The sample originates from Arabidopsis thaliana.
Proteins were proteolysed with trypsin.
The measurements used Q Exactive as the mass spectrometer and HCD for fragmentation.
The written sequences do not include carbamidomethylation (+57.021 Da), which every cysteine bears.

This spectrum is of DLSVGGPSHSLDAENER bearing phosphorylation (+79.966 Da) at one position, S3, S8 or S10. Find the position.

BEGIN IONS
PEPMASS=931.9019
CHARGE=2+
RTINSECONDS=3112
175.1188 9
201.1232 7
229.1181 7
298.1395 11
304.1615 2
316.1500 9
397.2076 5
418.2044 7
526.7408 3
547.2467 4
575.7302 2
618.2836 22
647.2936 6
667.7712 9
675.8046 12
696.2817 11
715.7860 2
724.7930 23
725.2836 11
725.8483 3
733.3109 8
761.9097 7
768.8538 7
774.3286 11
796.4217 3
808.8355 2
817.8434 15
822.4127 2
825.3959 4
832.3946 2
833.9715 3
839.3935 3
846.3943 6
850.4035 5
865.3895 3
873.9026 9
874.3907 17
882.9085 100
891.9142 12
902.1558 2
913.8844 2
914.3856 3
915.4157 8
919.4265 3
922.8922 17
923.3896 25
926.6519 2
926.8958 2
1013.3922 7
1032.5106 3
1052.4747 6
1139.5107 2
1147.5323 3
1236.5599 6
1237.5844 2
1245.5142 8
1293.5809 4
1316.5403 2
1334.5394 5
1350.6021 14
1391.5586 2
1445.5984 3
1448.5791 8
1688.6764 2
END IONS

Supporting ion data: y(9)++ at 575.7302, b(9) at 850.4035 and y(8) at 1013.3922. Fit: S10, not S8. Compatible with y(12)++ at 696.2817, y(13)++ at 724.7930 and y(14)++ at 774.3286: S10. Not compatible: S3. Site = S10; peptide = DLSVGGPSHS(ph)LDAENER.

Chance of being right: 99%
Interpreted peaks: 175.1188 -> y(1) +R, 304.1615 -> y(2) +E, 418.2044 -> y(3) +N, 547.2467 -> y(4) +E, 618.2836 -> y(5) +A, 733.3109 -> y(6) +D, 846.3943 -> y(7) +L, 1013.3922 -> y(8) +S(ph), 575.7302 -> y(9)++ +H, 1334.5394 -> y(11) +PS, 667.7712 -> y(11)++, 1391.5586 -> y(12) +G, 696.2817 -> y(12)++, 1448.5791 -> y(13) +G, 724.7930 -> y(13)++, 774.3286 -> y(14)++ +V, 817.8434 -> y(15)++ +S, 874.3907 -> y(16)++ +L, 229.1181 -> b(2) +DL, 316.1500 -> b(3) +S, 850.4035 -> b(9), 1245.5142 -> b(12) +S(ph)LD, 1316.5403 -> b(13) +A, 1445.5984 -> b(14) +E, 1688.6764 -> b(16) +NE, 915.4157 -> y(8)-H3PO4, 1052.4747 -> y(9)-H3PO4, 526.7408 -> y(9)-H3PO4++, 1139.5107 -> y(10)-H3PO4, 1236.5599 -> y(11)-H3PO4, 1293.5809 -> y(12)-H3PO4, 647.2936 -> y(12)-H3PO4++, 1350.6021 -> y(13)-H3PO4, 675.8046 -> y(13)-H3PO4++, 715.7860 -> y(13)-H2O++, 768.8538 -> y(15)-H3PO4++, 808.8355 -> y(15)-H2O++, 825.3959 -> y(16)-H3PO4++, 298.1395 -> b(3)-H2O, 397.2076 -> b(4)-H2O, 832.3946 -> b(9)-H2O, 919.4265 -> b(10)-H3PO4, 1032.5106 -> b(11)-H3PO4, 1147.5323 -> b(12)-H3PO4, 201.1232 -> a(2), 822.4127 -> a(9), 882.9085 -> prec-H3PO4++, 922.8922 -> prec-H2O++, 923.3896 -> prec-NH3++